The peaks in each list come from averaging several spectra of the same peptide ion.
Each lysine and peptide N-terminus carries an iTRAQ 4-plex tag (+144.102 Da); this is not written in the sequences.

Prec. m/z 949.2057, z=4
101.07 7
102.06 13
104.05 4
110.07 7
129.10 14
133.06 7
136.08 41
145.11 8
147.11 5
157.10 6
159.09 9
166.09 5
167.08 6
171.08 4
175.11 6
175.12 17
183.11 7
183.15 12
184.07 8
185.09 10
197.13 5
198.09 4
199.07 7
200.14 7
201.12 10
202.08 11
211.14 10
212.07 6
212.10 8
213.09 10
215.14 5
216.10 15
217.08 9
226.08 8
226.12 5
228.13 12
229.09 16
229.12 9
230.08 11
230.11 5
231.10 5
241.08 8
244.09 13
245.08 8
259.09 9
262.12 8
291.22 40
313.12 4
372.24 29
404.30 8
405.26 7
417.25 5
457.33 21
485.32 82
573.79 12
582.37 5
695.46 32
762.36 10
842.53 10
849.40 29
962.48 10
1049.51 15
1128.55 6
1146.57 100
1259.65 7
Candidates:
  INIPIFNSQTNTEEDTNNSEELPSLSSEEIER (confidence 90%)
Calculated monoisotopic mass: 3792.7936 Da | Residues whose order the peaks leave open: I1-N2, N7-E21, S27-E29, I30-E31
Annotation:
| m/z | ion |
|---|---|
| 175.12 | y1 |
| 417.25 | y3 |
| 762.36 | y6 |
| 849.40 | y7 |
| 962.48 | y8 |
| 1049.51 | y9 |
| 1146.57 | y10 |
| 573.79 | y10++ |
| 1259.65 | y11 |
| 372.24 | b2 |
| 485.32 | b3 |
| 582.37 | b4 |
| 695.46 | b5 |
| 842.53 | b6 |
| 1128.55 | y10-H2O |
| 457.33 | a3 |
| 157.10 | PS-CO internal |
| 167.08 | PS-H2O internal |
| 183.11 | SL-H2O internal |
| 183.15 | IP-CO internal |
| 184.07 | NS-H2O internal |
| 185.09 | PS internal |
| 198.09 | SQ-H2O internal |
| 199.07 | DT-H2O internal |
| 200.14 | NI-CO internal |
| 201.12 | SL internal |
| 202.08 | NS internal |
| 211.14 | IP internal |
| 212.10 | QT-H2O internal |
| 213.09 | TE-H2O internal |
| 216.10 | SQ internal |
| 217.08 | DT internal |
| 228.13 | NI internal |
| 229.09 | NN internal |
| 230.11 | QT internal |
| 231.10 | TE internal |
| 241.08 | EE-H2O internal |
| 245.08 | ED internal |
| 259.09 | EE internal |
| 262.12 | FN internal |
| 101.07 | Imm-Q |
| 102.06 | Imm-E |
| 145.11 | whole tag |

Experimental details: The sample comes from Plasmodium falciparum. Peptides were fragmented with HCD.